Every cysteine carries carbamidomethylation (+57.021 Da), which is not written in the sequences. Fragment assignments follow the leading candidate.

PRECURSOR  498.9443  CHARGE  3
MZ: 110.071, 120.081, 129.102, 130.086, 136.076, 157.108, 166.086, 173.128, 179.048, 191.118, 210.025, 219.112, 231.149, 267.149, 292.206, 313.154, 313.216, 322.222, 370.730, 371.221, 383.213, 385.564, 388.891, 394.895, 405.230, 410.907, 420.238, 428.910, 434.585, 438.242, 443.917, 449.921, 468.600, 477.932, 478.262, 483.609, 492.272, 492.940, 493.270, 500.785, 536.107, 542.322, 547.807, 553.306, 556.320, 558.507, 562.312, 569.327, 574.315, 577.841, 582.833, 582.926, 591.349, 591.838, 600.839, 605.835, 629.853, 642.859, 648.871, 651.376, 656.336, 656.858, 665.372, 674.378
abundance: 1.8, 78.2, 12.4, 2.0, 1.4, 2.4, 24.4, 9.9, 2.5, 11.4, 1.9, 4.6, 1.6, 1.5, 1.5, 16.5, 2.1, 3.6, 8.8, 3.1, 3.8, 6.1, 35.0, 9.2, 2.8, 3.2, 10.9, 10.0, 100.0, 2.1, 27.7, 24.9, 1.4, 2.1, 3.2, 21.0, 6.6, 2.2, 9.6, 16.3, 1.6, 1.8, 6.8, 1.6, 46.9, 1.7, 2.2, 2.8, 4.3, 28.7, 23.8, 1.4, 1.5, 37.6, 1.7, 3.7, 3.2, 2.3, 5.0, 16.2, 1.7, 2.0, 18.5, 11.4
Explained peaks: immonium F = 120.081; b10²⁺ = 556.320; b11²⁺ = 591.838; y1 = 166.086; b11-H2O²⁺ = 582.833; b12²⁺ = 665.372; y2 = 313.154; parent-NH3³⁺ = 493.270; b6²⁺ = 370.730; b10-NH3²⁺ = 547.807; b9²⁺ = 492.272; parent-H2O³⁺ = 492.940; b5²⁺ = 313.216; b12-NH3²⁺ = 656.858
Best match: RKIARDEGGKAFF - secure, 99%
Calculated monoisotopic mass: 1493.8103 Da; Error: +0.5 ppm; Bond coverage: 6 of 12; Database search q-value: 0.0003; Neutral mass: 1493.811 Da; Stretches of unproven order: R1-R5, E7-G9

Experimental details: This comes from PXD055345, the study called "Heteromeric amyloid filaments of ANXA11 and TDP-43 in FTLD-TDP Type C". The biological material was derived from Homo sapiens. Sample details: material: prefrontal cortex, sarkosyl-insoluble filament extract; clinical group: FTLD-TDP type C; extract: sarkosyl-insoluble, chymotrypsin digest; fraction: 3. The digest was prepared with chymotrypsin. The measurements used Q Exactive Plus as the mass spectrometer and HCD for fragmentation.